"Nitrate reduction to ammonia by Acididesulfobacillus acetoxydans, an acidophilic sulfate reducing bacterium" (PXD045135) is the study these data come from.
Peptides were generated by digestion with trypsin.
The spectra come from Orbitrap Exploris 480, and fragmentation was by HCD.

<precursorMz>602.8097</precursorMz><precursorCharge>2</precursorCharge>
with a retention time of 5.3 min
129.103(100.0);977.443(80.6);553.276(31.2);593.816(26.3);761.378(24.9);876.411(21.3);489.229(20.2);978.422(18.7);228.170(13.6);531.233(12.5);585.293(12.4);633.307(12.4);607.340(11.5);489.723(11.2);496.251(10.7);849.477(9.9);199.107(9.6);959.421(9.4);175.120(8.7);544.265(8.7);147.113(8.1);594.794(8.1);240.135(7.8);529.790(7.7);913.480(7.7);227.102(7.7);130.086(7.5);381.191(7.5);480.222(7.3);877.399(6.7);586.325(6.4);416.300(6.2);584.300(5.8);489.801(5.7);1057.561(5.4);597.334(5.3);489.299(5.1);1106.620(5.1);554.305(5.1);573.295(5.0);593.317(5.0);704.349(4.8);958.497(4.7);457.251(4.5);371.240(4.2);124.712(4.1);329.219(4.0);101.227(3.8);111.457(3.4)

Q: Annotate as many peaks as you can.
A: 175.12 is y1, 496.25 is y4, 633.31 is y5, 704.35 is y6, 761.38 is y7, 381.19 is y7 2+, 876.41 is y8, 977.44 is y9, 489.23 is y9 2+, 553.28 is y10 2+, 228.17 is b2, 329.22 is b3, 959.42 is y9-H2O, 480.22 is y9-H2O 2+, 544.27 is y10-H2O 2+

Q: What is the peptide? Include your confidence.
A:
- VKTDGAHASYR (confidence 0.99)